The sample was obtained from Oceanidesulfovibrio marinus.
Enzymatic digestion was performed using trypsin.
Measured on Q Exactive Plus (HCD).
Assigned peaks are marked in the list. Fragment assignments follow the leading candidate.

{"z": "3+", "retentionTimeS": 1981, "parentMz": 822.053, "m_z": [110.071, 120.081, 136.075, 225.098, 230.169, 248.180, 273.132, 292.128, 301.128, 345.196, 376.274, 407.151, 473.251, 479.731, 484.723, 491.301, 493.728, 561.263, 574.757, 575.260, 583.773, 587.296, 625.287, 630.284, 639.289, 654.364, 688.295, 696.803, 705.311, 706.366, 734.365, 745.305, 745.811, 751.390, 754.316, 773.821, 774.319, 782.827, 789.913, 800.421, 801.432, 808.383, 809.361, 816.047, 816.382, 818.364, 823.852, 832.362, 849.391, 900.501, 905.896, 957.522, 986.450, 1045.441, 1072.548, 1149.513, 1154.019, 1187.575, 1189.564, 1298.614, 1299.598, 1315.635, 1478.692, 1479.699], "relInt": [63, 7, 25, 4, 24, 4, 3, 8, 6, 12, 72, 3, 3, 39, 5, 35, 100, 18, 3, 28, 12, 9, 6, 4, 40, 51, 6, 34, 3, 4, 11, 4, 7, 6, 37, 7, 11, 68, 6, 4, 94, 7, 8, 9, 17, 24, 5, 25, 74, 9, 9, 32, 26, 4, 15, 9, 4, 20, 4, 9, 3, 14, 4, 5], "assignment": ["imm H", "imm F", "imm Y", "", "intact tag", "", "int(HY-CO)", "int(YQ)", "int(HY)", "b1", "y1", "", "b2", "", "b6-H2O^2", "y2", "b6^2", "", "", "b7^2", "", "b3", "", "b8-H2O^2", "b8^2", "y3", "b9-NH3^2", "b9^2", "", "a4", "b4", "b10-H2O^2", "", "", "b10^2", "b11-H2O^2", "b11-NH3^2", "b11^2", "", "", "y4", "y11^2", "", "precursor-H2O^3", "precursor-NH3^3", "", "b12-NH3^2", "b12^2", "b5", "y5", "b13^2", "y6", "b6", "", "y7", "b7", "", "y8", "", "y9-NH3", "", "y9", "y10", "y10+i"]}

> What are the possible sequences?
1. (+229.16)-DQNFDHYQDDGVFYDK(+229.16): 99%

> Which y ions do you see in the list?
y1, y2, y3, y4, y5, y6, y7, y8, y9, y10 and y11.

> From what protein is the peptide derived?
Glucan biosynthesis protein D (E8L03_05290, A0ABX6NCQ1), residues 333 to 348 (not unique: other genes encoding it, 1).

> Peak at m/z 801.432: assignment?
m/z 801.432: y4, the last 4 residues (FYDK), charge 1+.